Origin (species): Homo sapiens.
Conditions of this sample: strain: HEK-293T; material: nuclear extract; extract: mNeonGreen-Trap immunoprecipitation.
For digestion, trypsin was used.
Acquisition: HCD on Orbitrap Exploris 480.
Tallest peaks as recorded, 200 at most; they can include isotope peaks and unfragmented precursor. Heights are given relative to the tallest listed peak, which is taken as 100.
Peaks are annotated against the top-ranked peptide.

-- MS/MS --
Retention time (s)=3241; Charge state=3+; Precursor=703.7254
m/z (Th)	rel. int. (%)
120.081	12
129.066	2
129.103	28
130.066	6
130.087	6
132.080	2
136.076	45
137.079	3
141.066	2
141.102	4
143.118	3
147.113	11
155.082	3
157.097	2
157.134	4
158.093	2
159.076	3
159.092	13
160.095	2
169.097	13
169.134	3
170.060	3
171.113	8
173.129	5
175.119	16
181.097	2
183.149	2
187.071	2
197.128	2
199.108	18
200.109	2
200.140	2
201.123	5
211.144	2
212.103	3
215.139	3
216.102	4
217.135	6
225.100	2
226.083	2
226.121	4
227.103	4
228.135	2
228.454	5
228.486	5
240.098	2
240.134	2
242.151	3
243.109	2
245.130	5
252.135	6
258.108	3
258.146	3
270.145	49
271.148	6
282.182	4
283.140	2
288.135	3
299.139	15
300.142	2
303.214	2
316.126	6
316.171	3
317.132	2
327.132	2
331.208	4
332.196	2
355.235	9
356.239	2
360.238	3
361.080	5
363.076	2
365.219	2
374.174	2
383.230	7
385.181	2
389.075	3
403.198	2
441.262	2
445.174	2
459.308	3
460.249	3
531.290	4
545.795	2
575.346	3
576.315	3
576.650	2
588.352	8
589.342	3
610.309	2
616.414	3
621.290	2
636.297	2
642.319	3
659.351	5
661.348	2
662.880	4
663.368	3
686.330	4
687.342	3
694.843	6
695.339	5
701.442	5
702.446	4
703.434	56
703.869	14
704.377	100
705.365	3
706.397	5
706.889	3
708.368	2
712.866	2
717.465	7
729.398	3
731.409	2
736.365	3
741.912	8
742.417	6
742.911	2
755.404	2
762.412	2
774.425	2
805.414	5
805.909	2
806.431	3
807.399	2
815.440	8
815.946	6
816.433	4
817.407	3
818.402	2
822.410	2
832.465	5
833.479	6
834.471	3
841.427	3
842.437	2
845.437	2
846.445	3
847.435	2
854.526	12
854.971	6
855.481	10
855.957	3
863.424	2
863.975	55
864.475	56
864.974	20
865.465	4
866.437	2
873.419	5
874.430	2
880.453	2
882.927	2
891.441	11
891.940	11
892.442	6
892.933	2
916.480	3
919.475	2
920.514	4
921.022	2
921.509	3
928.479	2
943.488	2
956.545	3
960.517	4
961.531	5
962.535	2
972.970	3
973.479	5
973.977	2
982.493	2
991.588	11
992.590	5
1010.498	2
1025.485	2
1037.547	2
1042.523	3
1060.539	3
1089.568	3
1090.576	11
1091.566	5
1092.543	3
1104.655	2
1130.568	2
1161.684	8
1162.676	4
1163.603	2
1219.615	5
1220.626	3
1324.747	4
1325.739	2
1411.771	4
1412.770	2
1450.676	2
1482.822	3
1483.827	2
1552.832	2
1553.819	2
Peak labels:
ion	m/z
imm F	120.081
imm Y	136.076
imm Y+i	137.079
int AS-H2O	141.066
int PA-CO	141.102
y(1)-NH3	158.093
int AS	159.076
int PA	169.097
a(2)	171.113
int SL-CO	173.129
y(1)	175.119
b(2)-H2O	181.097
int IP-CO	183.149
b(2)	199.108
b(2)+i	200.109
y(3)-NH3^2	200.140
int SL	201.123
int IP	211.144
int PF-CO	217.135
a(3)	242.151
int PF	245.130
b(3)-H2O	252.135
b(3)	270.145
b(3)+i	271.148
int PAI	282.182
y(2)	303.214
a(4)	355.235
a(4)+i	356.239
b(4)-H2O	365.219
b(4)	383.230
int PFAS	403.198
y(5)	616.414
y(11)^2	662.880
y(12)^2	706.397
y(6)	717.465
y(13)^2	741.912
y(13)^2+i	742.417
y(14)-H2O^2	806.431
y(14)^2	815.440
y(14)^2+i	815.946
b(16)^2	847.435
y(7)	854.526
y(15)-H2O^2	854.971
y(15)^2	863.975
y(15)^2+i	864.475
y(15)^2+2i	864.974
y(16)^2	920.514
y(16)^2+i	921.022
y(8)	991.588
y(8)+i	992.590
y(9)	1104.655
y(10)	1161.684
y(11)	1324.747
y(12)	1411.771
y(12)+i	1412.770
y(13)	1482.822
y(13)+i	1483.827
Top candidate: TPAIPFASYGLHHTSLLKR (0.99)
Chemical formula: C98H153N27O25
Monoisotopic mass: 2108.1531 Da
Precursor error: +0.6 ppm
Share of listed intensity explained: 42%
Protein: Sphingomyelin phosphodiesterase 4 (SMPD4, Q9NXE4)
Protein's organism: Homo sapiens
Precursor neutral mass: 2108.154 Da
Order not shown by the fragments: T1-P2, S15-L16